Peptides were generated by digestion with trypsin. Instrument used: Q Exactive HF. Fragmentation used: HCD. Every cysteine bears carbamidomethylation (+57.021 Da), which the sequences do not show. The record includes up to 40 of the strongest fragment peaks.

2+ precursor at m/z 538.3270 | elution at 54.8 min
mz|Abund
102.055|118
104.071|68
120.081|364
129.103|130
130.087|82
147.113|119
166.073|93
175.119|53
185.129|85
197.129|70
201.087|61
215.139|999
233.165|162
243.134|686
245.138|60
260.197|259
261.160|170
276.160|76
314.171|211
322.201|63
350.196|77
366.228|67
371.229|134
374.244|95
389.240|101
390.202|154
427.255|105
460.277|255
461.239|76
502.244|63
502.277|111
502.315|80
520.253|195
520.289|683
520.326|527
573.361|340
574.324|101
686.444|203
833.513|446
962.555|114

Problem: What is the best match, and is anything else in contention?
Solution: LEFLLAELK
Confidence: 0.99

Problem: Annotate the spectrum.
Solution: 102.055 immonium E, 120.081 immonium F, 129.103 y1-H2O, 130.087 y1-NH3, 147.113 y1, 185.129 internal LA, 201.087 internal AE, 215.139 a2, 233.165 internal FL-CO, 243.134 b2, 260.197 y2, 261.160 internal FL, 314.171 internal LAE, 371.229 y3-H2O, 374.244 internal FLL, 389.240 y3, 390.202 b3, 427.255 internal LLAE, 460.277 y4, 573.361 y5, 686.444 y6, 833.513 y7, 962.555 y8

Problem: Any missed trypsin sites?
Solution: None were missed.

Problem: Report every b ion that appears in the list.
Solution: b2 and b3.

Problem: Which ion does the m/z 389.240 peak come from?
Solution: m/z 389.240 = y3; the last 3 residues (ELK), charge 1+.